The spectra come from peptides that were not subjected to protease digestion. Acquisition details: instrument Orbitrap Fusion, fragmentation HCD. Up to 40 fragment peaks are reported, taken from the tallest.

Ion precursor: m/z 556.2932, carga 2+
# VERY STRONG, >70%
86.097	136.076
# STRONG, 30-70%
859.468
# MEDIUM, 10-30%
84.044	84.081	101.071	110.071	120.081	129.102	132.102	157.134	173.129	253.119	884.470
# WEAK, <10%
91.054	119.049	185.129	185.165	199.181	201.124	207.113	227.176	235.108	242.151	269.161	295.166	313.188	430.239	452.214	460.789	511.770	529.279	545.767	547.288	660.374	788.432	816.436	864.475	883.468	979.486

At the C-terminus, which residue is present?
Alanine (A)

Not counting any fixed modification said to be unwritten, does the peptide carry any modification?
No reportable modification.

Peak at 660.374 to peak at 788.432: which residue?
The separation is 128.058, consistent with glutamine (Q) at residue mass 128.059.

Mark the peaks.
mz,ion
253.119,y2
452.214,y4
185.129,b2
313.188,b3
547.288,b5
660.374,b6
788.432,b7
859.468,b8
235.108,y2-H2O
529.279,b5-H2O
157.134,a2
242.151,internal-LQ
84.044,immonium Q-NH3
86.097,immonium L/I
101.071,immonium Q
120.081,immonium F
136.076,immonium Y

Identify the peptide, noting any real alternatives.
ALQSFIQAYA
Chance of being right: 99%

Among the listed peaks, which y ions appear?
y2 and y4.

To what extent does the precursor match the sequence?
A theoretical m/z of 556.2928 puts the error at +0.8 ppm.

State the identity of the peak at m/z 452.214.
The ion observed at m/z 452.214 is y4. It represents the last 4 residues (QAYA), charge 1+.